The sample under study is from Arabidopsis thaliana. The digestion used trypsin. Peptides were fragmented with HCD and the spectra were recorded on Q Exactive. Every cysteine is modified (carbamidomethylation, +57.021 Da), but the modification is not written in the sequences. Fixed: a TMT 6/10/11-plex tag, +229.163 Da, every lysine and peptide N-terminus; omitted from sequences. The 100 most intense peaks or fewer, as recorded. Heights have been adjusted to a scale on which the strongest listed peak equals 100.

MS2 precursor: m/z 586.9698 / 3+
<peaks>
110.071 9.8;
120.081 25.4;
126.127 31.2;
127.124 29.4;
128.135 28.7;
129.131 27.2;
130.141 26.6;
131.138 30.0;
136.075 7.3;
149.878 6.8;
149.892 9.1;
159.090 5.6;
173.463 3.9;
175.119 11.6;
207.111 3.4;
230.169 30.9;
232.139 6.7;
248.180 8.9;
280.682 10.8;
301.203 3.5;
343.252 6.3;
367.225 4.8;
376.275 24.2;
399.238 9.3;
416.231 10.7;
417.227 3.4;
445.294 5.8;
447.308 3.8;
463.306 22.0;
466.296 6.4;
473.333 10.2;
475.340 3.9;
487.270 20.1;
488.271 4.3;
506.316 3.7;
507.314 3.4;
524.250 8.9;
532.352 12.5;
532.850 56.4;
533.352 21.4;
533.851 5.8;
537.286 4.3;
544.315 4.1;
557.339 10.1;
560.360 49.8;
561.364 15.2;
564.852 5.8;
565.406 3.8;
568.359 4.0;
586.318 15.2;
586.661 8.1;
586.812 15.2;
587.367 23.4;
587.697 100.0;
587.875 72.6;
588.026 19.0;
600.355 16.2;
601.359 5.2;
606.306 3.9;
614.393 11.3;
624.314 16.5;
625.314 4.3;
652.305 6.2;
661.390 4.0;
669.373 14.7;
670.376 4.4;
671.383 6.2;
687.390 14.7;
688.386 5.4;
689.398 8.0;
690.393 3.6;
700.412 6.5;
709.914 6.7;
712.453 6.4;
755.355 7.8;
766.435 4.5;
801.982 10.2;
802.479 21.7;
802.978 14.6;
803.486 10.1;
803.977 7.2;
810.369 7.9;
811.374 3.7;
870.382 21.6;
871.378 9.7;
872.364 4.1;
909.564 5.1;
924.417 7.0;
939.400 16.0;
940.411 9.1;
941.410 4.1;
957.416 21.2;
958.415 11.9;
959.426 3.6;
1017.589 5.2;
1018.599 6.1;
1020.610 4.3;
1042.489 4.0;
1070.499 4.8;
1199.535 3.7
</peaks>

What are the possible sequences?
SYGSMDSLEPSK
Certainty: 0.99
Alternatives: n/a

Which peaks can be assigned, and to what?
126.13 -> reporter ion | 127.12 -> reporter ion | 128.14 -> reporter ion | 129.13 -> reporter ion | 130.14 -> reporter ion | 131.14 -> reporter ion | 136.08 -> imm. Y | 230.17 -> intact tag | 280.68 -> y3^2+ | 376.28 -> y1 | 445.29 -> y2-18 | 463.31 -> y2 | 537.29 -> b3 | 560.36 -> y3 | 561.36 -> y3 13C | 606.31 -> b4-18 | 624.31 -> b4 | 625.31 -> b4 13C | 671.38 -> y4-18 | 689.40 -> y4 | 755.36 -> b5 | 802.48 -> y5 | 803.49 -> y5 13C | 870.38 -> b6 | 871.38 -> b6 13C | 939.40 -> b7-18 | 940.41 -> b7-18 13C | 941.41 -> b7-18 13C2 | 957.42 -> b7 | 958.42 -> b7 13C | 959.43 -> b7 13C2 | 1070.50 -> b8 | 1199.54 -> b9
Probable second peptide in the scan: DAALSFNGTQYEGR, charge 3, m/z 586.63; its peaks: 175.12 -> y1 | 232.14 -> y2 | 416.23 -> b2 | 487.27 -> b3 | 600.36 -> b4 | 652.31 -> y5 | 810.37 -> y7 | 924.42 -> y8